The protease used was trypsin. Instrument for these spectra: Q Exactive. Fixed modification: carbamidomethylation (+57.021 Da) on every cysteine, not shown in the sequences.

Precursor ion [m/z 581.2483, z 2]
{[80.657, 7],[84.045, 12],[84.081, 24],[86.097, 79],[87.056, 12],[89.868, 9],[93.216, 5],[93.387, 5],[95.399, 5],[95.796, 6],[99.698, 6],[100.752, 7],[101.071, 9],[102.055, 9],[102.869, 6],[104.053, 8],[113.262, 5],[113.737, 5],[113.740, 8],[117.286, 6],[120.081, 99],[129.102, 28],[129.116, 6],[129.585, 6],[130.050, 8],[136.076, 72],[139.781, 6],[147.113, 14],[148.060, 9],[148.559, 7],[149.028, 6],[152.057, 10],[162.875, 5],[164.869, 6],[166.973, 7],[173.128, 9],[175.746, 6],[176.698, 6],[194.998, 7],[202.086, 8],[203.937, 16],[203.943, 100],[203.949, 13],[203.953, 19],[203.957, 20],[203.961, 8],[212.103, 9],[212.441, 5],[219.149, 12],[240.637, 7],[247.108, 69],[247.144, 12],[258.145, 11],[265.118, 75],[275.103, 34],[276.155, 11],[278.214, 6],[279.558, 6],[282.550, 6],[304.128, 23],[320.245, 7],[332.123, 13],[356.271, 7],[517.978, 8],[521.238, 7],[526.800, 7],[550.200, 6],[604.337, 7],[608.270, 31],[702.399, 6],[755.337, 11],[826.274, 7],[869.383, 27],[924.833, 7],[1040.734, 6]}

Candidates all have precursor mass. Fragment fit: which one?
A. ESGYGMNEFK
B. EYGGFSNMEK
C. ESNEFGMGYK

B fits best.

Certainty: 99%
Interpreted peaks: y1 (147.113), y2 (276.155), y4 (521.238), y5 (608.270), y6 (755.337), y8 (869.383), y1-H2O (129.102), y2-H2O (258.145), b2-H2O (275.103), b3-H2O (332.123), a1 (102.055), a2 (265.118), Imm-E-H2O (84.045), Imm-K-NH3 (84.081), Imm-N (87.056), Imm-M (104.053), Imm-F (120.081), Imm-Y (136.076)